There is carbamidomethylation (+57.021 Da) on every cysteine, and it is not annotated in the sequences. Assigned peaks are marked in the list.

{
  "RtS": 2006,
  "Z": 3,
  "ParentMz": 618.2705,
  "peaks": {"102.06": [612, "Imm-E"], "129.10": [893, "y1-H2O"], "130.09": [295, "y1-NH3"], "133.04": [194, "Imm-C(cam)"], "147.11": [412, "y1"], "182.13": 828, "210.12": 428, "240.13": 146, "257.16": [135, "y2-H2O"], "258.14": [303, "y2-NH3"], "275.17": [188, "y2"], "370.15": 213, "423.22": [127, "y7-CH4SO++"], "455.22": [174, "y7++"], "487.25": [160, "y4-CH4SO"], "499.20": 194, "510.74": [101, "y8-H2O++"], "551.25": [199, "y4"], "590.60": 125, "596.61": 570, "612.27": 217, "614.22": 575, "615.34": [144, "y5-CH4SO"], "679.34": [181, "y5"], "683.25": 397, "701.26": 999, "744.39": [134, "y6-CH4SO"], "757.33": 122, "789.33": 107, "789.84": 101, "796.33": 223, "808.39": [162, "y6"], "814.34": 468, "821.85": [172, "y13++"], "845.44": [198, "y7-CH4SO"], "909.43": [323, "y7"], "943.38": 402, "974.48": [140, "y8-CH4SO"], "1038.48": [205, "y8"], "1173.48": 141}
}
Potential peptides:
  (-17.03)-QVCEDSLETEKM(+15.99)EQK (secure, 99%)
Theoretical neutral mass: 1851.7866 Da; Error: +1.6 ppm; Matched intensity: 47%; Bond coverage: 8 of 14; Organism: Mus musculus; Precursor neutral mass: 1851.790 Da; Order not fixed by the main ion series: Q1-V2, C3-L7, M12-E13

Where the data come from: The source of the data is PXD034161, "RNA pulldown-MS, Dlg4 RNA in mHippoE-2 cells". Organism: Mus musculus. Protein cleavage by trypsin. Instrument of acquisition: Q Exactive HF.